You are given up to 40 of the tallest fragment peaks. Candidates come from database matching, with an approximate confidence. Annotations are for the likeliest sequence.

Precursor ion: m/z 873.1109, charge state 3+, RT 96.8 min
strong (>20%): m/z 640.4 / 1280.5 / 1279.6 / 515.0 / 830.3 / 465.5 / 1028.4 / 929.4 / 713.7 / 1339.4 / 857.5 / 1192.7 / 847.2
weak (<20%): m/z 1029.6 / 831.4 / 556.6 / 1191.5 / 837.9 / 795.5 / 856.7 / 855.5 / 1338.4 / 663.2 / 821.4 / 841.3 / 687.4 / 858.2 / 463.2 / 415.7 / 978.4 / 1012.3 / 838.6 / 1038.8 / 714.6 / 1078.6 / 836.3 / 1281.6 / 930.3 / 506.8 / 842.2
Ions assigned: 463.2 = y_2, 663.2 = y_4, 1012.3 = y_7, 506.8 = y_7^2, 1279.6 = y_10, 640.4 = y_10^2, 713.7 = y_11^2, 795.5 = y_12^2, 830.3 = b_5, 415.7 = b_5^2, 929.4 = b_6, 1028.4 = b_7, 1191.5 = b_8, 978.4 = b_15^2, 836.3 = y_13-NH3^2 or y_13-H2O^2, 831.4 = b_5 iso1, 930.3 = b_6 iso1, 1029.6 = b_7 iso1
Hits:
* (tmt)-DEVQEVVYFPAVD(-h2o)HDAESK(tmt) 0.45
* (tmt)-DEVQEVVYFPAVDHD(-h2o)AESK(tmt) 0.40
From protein: Secernin-1 (Scrn1, Q9CZC8) | Neutral mass: 2616.311 Da

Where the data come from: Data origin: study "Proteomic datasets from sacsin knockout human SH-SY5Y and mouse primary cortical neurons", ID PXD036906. Source species: Mus musculus. Digestion enzyme: trypsin. Which fragmentation method? CID. Fragment tolerance: 0.5 m/z.